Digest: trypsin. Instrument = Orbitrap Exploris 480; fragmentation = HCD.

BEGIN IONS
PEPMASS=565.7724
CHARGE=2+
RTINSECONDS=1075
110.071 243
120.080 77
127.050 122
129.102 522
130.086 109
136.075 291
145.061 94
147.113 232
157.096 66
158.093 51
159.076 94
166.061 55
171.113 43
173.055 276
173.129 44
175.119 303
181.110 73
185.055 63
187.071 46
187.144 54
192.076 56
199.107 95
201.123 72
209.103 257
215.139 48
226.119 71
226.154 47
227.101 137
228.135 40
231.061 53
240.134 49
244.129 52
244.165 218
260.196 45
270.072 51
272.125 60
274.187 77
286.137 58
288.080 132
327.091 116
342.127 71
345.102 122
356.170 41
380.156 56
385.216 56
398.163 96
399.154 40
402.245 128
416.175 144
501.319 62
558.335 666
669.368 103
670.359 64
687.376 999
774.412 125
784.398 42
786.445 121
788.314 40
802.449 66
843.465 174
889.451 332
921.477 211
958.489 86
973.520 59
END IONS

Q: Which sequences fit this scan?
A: GDN(deam)GVEGVQVR
Probability correct: 0.99
Alternative assignments: n/a

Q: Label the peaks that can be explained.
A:
687.376,y6
558.335,y5
129.102,GV-CO internal
175.119,y1
173.055,b2
843.465,y8
288.080,b3
402.245,y3
345.102,b4
786.445,y7
327.091,b4-H2O
669.368,y6-H2O
159.076,EG-CO internal
145.061,a2
958.489,y9
274.187,y2
157.096,GV internal
272.125,N(deam)GV internal
286.137,GVE internal
385.216,y3-NH3
231.061,DN(deam) internal
158.093,y1-NH3
270.072,b3-H2O
187.071,EG internal
228.135,VQ internal

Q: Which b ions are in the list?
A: b2, b3 and b4.

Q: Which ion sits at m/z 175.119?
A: The ion at m/z 175.119 is y1, corresponding to the last residue (R), charge 1+.